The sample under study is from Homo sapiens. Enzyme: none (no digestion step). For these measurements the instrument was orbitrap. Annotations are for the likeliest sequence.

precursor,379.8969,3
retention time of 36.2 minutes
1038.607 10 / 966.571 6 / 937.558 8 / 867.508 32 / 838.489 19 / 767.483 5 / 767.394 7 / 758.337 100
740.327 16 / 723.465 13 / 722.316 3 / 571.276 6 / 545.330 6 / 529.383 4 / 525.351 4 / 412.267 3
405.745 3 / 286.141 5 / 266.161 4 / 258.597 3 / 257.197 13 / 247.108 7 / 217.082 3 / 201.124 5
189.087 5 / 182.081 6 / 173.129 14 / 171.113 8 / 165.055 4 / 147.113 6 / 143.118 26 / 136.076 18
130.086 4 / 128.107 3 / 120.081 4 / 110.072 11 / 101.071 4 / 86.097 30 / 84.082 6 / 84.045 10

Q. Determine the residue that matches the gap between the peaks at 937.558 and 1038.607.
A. Spacing 101.049 -> threonine (T), residue mass 101.048.

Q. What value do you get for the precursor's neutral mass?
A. The m/z less the proton mass (1.00728), all multiplied by 3, is 1136.669 Da.

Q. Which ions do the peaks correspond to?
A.
147.113	y1
529.383	y4
723.465	y6
838.489	y7
937.558	y8
1038.607	y9
201.124	b2
130.086	y1-17
173.129	a2
84.082	K-17 immonium
86.097	L/I immonium
110.072	H immonium

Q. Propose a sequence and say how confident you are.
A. VTVDGHLIRK
Est. probability: 0.99
Alternatives: none found
Looks chimeric with: AVVGGLDIHKK/3 at m/z 379.56, with b2 171.113, y3 412.267, y4 525.351, y8 867.508, y9 966.571